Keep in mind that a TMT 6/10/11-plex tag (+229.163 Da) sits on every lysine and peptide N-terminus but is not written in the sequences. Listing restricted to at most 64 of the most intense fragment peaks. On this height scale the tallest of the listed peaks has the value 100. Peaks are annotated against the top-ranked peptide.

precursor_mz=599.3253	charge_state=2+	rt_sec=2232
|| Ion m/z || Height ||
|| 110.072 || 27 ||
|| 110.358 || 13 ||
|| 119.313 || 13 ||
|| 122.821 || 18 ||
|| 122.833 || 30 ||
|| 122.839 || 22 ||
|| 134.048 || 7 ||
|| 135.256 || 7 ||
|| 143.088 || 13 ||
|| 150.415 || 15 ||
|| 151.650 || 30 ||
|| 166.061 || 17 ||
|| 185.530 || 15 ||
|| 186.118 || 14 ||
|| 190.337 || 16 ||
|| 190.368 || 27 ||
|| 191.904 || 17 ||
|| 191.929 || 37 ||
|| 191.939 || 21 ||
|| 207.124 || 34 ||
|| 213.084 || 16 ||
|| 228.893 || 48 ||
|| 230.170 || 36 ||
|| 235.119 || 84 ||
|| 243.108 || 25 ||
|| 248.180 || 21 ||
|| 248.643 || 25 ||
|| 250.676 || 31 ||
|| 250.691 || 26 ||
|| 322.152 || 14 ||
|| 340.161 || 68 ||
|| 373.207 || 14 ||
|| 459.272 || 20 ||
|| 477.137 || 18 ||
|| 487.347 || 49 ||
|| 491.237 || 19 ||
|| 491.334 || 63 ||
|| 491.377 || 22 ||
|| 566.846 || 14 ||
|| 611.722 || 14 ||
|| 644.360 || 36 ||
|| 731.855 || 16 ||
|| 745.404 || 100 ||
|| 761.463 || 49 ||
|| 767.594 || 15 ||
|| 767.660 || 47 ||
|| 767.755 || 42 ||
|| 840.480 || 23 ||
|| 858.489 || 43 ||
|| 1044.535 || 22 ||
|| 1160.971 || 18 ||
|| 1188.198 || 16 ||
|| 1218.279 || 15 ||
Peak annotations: {"110.07": "immonium H", "230.17": "tag ion", "243.11": "y2", "322.15": "y3-H2O", "340.16": "y3", "459.27": "b3", "644.36": "b5", "745.40": "b6", "840.48": "b7-H2O", "858.49": "b7"}
ID: SAAANTIPHS
Confidence: 99%
Lower-ranked matches: nothing close
Mods: only the fixed ones; Mass error: +0.7 ppm; Protein match: Glyceraldehyde-3-phosphate dehydrogenase (gap, A0A0E3CRJ7); Residues: 205-214; Protein's organism: Lacticaseibacillus rhamnosus; Observed mass: 1196.636 Da; Cleavage: one end was not made by the enzyme

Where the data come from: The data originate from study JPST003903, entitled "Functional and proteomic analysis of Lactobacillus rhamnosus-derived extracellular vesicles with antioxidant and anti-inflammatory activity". This sample is of Lacticaseibacillus rhamnosus origin. Vesicles lysed in 8 M urea, reduced with DTT, alkylated with iodoacetamide, trypsin digested, C18 desalted, TMT 6-plex labelled and pooled; nano-LC on PepMap C18 50 cm, 180 min gradient, Orbitrap Exploris 480. Experimental condition: strain: BS-Pro-8 (KCTC 15876BP); material: bacterial vesicles (extracellular vesicles and cell-derived vesicles, pooled); method: TMT 6-plex, nano-LC C18, Orbitrap Exploris 480; tmt channels: extracellular vesicles and cell-derived vesicles. Enzyme used for proteolysis: trypsin. Fragmentation type: HCD.